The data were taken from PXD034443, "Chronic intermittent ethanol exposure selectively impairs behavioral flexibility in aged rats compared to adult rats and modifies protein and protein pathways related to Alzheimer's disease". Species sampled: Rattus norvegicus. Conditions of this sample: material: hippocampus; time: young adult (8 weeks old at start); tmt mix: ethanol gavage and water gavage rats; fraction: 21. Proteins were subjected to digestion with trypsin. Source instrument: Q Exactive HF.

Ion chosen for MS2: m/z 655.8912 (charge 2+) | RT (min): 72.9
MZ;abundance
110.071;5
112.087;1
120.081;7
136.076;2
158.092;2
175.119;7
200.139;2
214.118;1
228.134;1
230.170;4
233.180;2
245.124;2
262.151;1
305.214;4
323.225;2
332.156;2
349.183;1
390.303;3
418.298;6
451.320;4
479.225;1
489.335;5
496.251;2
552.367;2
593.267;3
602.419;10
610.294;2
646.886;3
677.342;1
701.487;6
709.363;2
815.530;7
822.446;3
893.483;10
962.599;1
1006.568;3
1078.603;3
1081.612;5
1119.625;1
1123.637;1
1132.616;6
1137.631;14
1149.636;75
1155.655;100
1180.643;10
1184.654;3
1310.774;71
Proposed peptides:
#1 [+304.2071]-LALVNFSSR: secure
Mods: a TMTpro tag on the N-terminus
Calculated monoisotopic mass: 1309.7679 Da
Matched intensity: 39%
Backbone bonds with an ion: 8 of 8
Order not fixed by the main ion series: none
Identified fragments:
| m/z | ion |
|---|---|
| 175.119 | y1 +R |
| 262.151 | y2 +S |
| 349.183 | y3 +S |
| 496.251 | y4 +F |
| 610.294 | y5 +N |
| 709.363 | y6 +V |
| 822.446 | y7 +L |
| 893.483 | y8 +A |
| 418.298 | b1 +[+304.2071]-L |
| 489.335 | b2 +A |
| 602.419 | b3 +L |
| 701.487 | b4 +V |
| 815.530 | b5 +N |
| 962.599 | b6 +F |
| 158.092 | y1-NH3 |
| 245.124 | y2-NH3 |
| 332.156 | y3-NH3 |
| 479.225 | y4-NH3 |
| 593.267 | y5-NH3 |
| 390.303 | a1 |
| 646.886 | p-H2O 2+ |
| 1310.774 | p |
| 112.087 | Imm-R-NH3 |
| 120.081 | Imm-F |
| 305.214 | intact tag |